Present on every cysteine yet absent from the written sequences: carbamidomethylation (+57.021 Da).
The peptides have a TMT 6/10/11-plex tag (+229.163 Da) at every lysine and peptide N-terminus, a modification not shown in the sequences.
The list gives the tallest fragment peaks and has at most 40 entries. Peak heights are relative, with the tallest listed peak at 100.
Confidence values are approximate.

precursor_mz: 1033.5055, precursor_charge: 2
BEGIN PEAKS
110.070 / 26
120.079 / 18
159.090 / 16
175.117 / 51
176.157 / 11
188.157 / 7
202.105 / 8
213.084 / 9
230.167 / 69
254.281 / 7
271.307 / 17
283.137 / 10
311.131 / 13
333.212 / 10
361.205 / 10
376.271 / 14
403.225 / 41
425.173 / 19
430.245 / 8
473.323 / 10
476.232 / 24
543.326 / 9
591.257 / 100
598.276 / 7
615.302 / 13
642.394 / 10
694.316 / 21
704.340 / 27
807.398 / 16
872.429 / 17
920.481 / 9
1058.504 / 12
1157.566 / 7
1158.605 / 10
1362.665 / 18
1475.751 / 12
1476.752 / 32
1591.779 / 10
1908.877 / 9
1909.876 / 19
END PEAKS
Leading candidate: MDDLPAWVFFPDVER, probable
Theoretical neutral mass: 2065.0182 Da | Matched intensity: 61% | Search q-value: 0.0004 | Protein: Uncharacterized protein (NEMVEDRAFT_v1g247335, A7STM9) | Precursor neutral mass: 2064.996 Da | Order not fixed by the main ion series: P5-A6, P11-D12, V13-E14
Annotated peaks: 120.079 immonium F; 159.090 immonium W; 175.117 y1; 213.084 PD internal; 230.167 intact tag; 333.212 a1; 361.205 b1; 403.225 y3; 476.232 b2; 591.257 b3; 598.276 y5-NH3; 615.302 y5; 704.340 b4; 872.429 b6; 1058.504 b7; 1157.566 b8; 1362.665 y11; 1475.751 y12

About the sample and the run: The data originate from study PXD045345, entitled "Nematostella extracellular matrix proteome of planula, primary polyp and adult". Sample organism: Nematostella vectensis. Experimental condition: material: decellularized mesoglea (extracellular matrix). The enzyme used for digestion was trypsin. Data acquired on Q Exactive.